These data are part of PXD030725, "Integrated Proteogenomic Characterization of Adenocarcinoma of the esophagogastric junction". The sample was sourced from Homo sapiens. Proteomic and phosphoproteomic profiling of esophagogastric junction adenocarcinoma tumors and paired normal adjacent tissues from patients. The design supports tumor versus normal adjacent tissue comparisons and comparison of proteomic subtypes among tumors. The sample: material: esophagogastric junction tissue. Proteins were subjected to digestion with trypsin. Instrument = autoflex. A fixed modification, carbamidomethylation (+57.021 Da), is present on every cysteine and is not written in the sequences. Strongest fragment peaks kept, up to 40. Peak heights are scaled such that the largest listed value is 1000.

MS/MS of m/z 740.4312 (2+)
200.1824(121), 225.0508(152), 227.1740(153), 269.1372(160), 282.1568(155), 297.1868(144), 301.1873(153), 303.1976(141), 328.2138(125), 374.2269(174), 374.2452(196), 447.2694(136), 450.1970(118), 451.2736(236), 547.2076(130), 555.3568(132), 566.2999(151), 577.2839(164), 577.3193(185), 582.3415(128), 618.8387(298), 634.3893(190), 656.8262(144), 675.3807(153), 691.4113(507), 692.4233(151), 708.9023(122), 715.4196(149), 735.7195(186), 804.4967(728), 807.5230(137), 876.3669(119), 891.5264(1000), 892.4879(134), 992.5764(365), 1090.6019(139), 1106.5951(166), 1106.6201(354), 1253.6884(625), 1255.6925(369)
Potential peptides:
#1 IIFNTSLGAIFGVK	confident, 99%
Formula: C71H114N16O18
Calculated monoisotopic mass: 1478.8497 Da
Cleavages seen: 8 of 13
Organism: Homo sapiens
Observed mass: 1478.848 Da
Residues the ladder does not order: A9-F11, G12-K14
Fragment matches:
m/z 227.17: b2
m/z 303.20: y3
m/z 374.25: b3
m/z 450.20: internal FNTS
m/z 618.84: y12-NH3++
m/z 634.39: y6
m/z 675.38: y13-NH3++
m/z 691.41: y7
m/z 804.50: y8
m/z 891.53: y9
m/z 992.58: y10
m/z 1106.62: y11
m/z 1253.69: y12